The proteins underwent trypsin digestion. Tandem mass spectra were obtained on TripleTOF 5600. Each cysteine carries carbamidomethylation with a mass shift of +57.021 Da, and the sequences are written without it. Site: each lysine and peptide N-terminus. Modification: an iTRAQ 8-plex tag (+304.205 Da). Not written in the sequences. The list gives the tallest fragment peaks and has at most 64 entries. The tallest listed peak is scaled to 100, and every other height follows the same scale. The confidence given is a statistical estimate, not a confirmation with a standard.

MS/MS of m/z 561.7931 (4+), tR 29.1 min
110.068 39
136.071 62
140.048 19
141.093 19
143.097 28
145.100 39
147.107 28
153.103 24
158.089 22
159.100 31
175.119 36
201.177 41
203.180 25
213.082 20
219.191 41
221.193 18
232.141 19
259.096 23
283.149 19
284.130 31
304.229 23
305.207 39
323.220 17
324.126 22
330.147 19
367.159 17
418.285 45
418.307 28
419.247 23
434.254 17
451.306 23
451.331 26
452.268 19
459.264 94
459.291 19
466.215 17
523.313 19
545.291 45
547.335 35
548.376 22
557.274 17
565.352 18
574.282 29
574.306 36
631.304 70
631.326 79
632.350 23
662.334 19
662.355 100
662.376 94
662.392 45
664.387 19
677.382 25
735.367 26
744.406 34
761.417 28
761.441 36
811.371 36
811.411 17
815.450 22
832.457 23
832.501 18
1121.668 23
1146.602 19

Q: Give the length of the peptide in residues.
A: Peptide length = 20 residues.

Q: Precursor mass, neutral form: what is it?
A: With 1.00728 as the proton mass, (m/z − 1.00728) × 4 = 2243.143 Da.

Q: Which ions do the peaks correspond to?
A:
mz,ion
662.376,b3
459.264,y5
631.326,y7
574.306,y6
175.119,y1
761.441,b4
547.335,b2
744.406,y8
418.307,b1
832.457,b5
815.450,y9
232.141,y2
1146.602,b8
557.274,y6-NH3

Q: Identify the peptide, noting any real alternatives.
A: LEDVAGQEPDAALGN(deam)GGLGR (confident)

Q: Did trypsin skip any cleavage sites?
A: No, none.

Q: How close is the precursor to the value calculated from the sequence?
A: A theoretical m/z of 561.7907 puts the error at +4.3 ppm.

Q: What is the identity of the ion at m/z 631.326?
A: Peak m/z 631.326 -> y7: the last 7 residues (GNGGLGR), charge 1+.